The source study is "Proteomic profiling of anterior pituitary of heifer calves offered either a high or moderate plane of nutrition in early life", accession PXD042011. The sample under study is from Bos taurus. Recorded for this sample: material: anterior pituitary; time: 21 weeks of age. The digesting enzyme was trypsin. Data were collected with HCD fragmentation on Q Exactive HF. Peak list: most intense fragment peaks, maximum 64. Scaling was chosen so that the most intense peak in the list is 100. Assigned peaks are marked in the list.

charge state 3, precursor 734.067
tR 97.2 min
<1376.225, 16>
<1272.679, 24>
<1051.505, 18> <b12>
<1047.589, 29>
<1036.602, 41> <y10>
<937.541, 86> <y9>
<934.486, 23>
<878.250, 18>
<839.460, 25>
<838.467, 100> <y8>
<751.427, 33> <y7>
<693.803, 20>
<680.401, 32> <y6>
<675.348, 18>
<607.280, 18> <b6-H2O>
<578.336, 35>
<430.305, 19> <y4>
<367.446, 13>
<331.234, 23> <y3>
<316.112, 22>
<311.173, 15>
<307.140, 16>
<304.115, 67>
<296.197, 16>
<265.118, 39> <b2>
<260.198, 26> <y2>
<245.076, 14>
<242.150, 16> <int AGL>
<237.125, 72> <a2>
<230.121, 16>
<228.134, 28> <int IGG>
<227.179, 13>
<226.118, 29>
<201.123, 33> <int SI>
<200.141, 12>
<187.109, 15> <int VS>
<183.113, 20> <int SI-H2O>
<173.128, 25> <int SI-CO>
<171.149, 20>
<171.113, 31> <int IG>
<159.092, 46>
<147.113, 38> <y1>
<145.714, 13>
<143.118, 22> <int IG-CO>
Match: TYATTSIGGAAGLVVSAYSVALK
Conf.: 99%
Mods: none | Calculated monoisotopic mass: 2199.1787 Da | Protein match: NADH dehydrogenase [ubiquinone] 1 alpha subcomplex subunit 11 (NDUFA11, Q8HXG6) | Residues: 22-44 | Residues the ladder does not order: T1-Y2, A3-G12, Y18-S19